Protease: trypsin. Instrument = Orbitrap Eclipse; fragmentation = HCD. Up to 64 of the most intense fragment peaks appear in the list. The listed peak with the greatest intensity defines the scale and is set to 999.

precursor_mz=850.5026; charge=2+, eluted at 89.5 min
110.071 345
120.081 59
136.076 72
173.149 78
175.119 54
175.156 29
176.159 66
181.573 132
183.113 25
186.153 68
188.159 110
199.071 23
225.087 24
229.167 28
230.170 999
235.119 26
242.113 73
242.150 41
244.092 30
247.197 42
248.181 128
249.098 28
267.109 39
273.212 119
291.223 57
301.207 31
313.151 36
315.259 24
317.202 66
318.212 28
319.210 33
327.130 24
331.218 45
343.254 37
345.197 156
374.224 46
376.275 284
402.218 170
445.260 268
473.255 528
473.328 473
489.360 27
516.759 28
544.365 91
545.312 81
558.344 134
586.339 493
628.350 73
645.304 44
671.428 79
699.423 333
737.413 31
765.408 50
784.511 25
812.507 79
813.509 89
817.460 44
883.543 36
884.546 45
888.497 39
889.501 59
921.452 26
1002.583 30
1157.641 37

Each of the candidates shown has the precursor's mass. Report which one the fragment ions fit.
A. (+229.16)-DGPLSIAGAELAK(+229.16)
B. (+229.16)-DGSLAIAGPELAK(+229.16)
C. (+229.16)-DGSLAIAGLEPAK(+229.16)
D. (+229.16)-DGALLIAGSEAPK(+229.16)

Answer: D
Per candidate, the matched b and y ions number 3 for A, 3 for B, 4 for C and 12 for D.

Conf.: very strong
Fragment annotation: 230.170 tag ion | 473.255 b3+ | 586.339 b4+ | 473.328 y2+ | 699.423 b5+ | 376.275 y1+ | 445.260 a3+ | 402.218 b2+ | 345.197 b1+ | 558.344 a4+ | 544.365 y3+ | 812.507 b6+ | 671.428 a5+ | 317.202 a1+ | 374.224 a2+ | 817.460 y6+ | 242.150 GAL internal | 888.497 y7+ | 883.543 b7+ | 784.511 a6+